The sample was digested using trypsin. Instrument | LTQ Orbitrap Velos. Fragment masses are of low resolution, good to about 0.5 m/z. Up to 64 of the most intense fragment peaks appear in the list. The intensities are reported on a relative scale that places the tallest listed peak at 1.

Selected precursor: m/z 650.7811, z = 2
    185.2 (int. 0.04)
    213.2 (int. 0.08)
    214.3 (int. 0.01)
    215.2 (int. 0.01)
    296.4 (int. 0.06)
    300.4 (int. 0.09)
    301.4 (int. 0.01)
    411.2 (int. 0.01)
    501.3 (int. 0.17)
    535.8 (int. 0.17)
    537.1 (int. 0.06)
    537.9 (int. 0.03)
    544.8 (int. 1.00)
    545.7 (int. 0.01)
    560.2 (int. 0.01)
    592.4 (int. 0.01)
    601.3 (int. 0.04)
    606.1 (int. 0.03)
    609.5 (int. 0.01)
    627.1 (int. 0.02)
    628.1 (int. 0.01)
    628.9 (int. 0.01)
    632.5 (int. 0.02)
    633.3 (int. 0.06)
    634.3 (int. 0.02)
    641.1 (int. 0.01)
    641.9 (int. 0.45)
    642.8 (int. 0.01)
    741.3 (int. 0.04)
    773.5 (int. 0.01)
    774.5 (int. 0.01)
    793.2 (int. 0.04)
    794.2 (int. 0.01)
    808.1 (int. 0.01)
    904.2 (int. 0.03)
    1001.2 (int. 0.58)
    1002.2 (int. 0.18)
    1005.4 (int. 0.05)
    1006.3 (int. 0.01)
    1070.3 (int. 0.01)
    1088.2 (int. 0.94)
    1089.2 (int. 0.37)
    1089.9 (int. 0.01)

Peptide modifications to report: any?
Yes, the following: methylthio (MMTS) blocking on C10.

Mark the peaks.
627.1,y5
741.3,y6
904.2,y7
1001.2,y8
501.3,y8++
1088.2,y9
544.8,y9++
601.3,y10++
213.2,b2
300.4,b3
1005.4,b9
535.8,y9-H2O++
185.2,a2
641.9,precursor-H2O++
628.1,y5 isotope
1002.2,y8 isotope
1006.3,b9 isotope
1089.2,y9 isotope

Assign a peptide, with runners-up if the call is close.
#1 VISPYNSEDC(mmts)K [99%]

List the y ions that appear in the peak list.
y5, y6, y7, y8, y9 and y10.